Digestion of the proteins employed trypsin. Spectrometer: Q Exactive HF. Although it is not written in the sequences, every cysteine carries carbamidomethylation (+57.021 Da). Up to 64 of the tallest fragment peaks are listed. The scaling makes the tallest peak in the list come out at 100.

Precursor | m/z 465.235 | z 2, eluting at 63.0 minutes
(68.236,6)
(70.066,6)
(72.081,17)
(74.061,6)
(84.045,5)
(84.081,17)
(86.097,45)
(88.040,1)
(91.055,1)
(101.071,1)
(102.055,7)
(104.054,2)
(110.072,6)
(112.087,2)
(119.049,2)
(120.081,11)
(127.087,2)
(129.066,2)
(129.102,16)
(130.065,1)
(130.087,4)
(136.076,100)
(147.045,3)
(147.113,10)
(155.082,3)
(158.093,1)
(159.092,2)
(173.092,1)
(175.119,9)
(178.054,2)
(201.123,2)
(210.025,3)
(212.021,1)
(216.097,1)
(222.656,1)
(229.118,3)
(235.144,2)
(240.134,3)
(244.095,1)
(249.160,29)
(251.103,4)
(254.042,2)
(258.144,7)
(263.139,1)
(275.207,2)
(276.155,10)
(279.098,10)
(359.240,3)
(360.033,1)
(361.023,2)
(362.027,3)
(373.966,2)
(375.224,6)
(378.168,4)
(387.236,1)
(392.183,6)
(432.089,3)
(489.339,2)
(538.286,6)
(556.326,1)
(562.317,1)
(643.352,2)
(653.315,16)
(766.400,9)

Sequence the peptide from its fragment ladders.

The precursor has m/z 465.235 and charge 2+, which gives a neutral mass of 928.455 Da.

Stepping through the y ions from the C-terminus, beginning from water plus a proton (19.018):
y1 147.113: +128.095 = K
y2 276.155: +129.042 = E
y3 375.224: +99.069 = V
y4 538.286: +163.062 = Y
y5 653.315: +115.029 = D
y6 766.400: +113.085 = L/I
The gap from the last y ion to the whole peptide (MH+) is 163.06, which corresponds to Y

The match is the peptide YLDYVEK. Its calculated mass is 928.454 Da. The masses do not tell L from I, so that choice is not read from the ladders.

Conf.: confident, 99%
Peak labels: immonium V 72.081 | immonium E-H2O 84.045 | immonium K-NH3 84.081 | immonium L/I 86.097 | immonium D 88.040 | immonium E 102.055 | y1-H2O+ 129.102 | y1-NH3+ 130.087 | immonium Y 136.076 | y1+ 147.113 | int. LD-CO 201.123 | int. LD 229.118 | int. YV-CO 235.144 | a2+ 249.160 | int. DY-CO 251.103 | y2-H2O+ 258.144 | int. YV 263.139 | y2+ 276.155 | int. DY 279.098 | y3+ 375.224 | int. DYV 378.168 | b3+ 392.183 | y4+ 538.286 | y5+ 653.315 | y6+ 766.400